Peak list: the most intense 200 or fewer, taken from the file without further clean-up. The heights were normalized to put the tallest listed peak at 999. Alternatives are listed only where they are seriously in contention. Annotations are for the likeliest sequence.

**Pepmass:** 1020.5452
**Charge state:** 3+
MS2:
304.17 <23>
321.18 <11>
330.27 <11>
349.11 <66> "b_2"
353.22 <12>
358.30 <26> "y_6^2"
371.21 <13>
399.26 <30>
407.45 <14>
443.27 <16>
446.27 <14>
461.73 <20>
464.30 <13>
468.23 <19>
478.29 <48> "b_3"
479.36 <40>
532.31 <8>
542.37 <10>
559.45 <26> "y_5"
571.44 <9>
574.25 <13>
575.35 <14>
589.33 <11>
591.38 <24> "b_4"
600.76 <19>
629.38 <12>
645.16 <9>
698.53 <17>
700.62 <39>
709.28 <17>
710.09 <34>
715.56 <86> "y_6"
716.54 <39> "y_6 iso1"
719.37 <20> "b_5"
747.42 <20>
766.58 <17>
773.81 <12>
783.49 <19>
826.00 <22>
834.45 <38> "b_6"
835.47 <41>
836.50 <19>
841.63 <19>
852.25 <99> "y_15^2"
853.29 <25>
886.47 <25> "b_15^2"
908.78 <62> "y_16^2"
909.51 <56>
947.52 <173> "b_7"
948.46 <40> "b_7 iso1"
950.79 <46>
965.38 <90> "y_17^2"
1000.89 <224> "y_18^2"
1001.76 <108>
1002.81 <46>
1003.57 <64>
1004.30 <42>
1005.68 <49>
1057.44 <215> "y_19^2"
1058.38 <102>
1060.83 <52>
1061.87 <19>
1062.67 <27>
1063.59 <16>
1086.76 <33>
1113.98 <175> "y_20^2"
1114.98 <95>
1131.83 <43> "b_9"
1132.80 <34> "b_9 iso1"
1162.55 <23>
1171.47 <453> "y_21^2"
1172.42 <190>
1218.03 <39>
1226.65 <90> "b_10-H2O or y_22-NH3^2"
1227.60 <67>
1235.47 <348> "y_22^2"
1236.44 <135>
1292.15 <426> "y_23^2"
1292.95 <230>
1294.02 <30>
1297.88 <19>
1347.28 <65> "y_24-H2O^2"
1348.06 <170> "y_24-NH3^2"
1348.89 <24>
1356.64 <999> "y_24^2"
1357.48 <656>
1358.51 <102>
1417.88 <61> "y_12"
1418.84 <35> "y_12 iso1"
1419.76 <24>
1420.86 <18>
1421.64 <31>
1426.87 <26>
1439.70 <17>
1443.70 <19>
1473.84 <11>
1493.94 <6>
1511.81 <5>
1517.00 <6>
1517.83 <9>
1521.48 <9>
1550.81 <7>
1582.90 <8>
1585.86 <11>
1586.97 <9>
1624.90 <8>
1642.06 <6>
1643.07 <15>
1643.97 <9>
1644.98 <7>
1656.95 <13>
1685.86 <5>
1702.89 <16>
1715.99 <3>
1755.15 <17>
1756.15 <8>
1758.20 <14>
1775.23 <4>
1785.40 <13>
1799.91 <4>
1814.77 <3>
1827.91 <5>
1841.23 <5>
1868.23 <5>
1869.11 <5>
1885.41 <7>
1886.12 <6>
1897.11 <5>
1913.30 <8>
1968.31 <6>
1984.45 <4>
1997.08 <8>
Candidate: (+57.02)-YKELQDIIAILGLDELSEEDRLTVAR (more likely than not); else YK(+57.02)ELQDIIAILGLDELSEEDRLTVAR (less likely)
These differ only in where the modification sits.
Precursor neutral mass: 3058.614 Da

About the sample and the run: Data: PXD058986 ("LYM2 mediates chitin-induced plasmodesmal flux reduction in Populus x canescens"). Organism(s): Populus tremula x Populus alba. The sample: strain: INRA 717-1B4; material: leaf; extract: chitin bead affinity pull-down, SDS-PAGE gel slice in-gel tryptic digest. Proteins were digested with trypsin. These spectra were measured on LTQ Orbitrap Velos. Low-resolution MS/MS; allow 0.5 m/z on fragment masses.